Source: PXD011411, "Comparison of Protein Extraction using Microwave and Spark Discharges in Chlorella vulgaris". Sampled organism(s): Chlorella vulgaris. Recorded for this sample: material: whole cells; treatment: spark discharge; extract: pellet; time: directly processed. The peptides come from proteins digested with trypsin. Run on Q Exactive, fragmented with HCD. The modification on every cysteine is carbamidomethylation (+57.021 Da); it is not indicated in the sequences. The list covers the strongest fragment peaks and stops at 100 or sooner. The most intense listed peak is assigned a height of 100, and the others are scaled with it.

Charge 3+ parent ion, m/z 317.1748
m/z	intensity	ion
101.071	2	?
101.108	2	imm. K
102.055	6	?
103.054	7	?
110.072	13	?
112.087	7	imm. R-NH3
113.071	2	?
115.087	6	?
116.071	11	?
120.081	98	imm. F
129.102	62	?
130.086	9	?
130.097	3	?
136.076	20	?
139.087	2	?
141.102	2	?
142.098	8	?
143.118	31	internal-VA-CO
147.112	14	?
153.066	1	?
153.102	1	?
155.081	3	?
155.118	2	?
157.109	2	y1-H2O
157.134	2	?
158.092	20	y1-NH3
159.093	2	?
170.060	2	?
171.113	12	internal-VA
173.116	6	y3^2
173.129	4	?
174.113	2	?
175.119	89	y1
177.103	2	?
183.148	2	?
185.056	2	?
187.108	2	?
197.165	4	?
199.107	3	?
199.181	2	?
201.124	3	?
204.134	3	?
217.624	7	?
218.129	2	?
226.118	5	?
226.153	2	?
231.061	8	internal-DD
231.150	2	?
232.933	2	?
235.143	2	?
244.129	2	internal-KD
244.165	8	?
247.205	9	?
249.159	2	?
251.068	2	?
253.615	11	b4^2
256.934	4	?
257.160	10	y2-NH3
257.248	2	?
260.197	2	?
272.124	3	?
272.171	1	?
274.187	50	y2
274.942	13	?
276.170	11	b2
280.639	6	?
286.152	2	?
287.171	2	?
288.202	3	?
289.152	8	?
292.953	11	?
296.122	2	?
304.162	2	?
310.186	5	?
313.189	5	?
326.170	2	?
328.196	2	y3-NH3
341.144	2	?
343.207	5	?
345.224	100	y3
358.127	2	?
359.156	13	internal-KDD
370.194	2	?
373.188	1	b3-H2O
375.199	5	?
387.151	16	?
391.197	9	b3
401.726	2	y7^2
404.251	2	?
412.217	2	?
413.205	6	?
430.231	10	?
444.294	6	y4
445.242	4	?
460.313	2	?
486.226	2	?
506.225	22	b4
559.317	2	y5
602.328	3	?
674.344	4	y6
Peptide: FKDDVAVR - 99%
Calculated monoisotopic mass: 948.5029 Da | Mass error: -0.3 ppm | Intensity explained: 58% | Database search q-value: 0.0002 | Species: Chlorella vulgaris